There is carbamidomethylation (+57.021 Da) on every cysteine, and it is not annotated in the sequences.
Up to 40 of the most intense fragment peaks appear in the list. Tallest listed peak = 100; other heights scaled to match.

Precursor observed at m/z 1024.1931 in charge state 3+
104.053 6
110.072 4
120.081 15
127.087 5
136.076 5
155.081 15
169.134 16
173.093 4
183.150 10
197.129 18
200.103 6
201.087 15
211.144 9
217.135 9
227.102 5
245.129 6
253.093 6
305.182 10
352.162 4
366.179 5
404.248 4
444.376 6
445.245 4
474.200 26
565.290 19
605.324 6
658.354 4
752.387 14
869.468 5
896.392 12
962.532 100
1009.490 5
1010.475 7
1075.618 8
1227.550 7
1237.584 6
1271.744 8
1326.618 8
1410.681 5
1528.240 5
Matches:
* GAAEEFSAVLHDVPFNDPVIPIFSNVTGK (confidence 90%)
Calculated monoisotopic mass: 3069.5448 Da; Bonds covered: 10 of 28; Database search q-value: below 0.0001; Order not fixed by the main ion series: G1-A3, E4-D12, P14-D17, P18-V19, P21-I22, S24-N25, T27-K29
Marked peaks: y3 +TGK (305.182), y4 +V (404.248), y6 +SN (605.324), y7 +F (752.387), y9 +PI (962.532), y10 +I (1075.618), y12 +PV (1271.744), b3 +GAA (200.103), b12 (1227.550), b13 +V (1326.618), internal-VP-CO (169.134), internal-AE-CO (173.093), internal-IP-CO (183.150), internal-VP (197.129), internal-AE (201.087), internal-IP (211.144), internal-PF-CO (217.135), internal-PF (245.129), internal-HD (253.093), internal-HDV (352.162), internal-LHD (366.179), internal-PIFS (445.245), internal-PFND (474.200), internal-PIFSNV (658.354), imm. H (110.072), imm. F (120.081)

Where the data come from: Experimental condition: material: cell pellet. Digestion: trypsin. Acquisition was done on Q Exactive.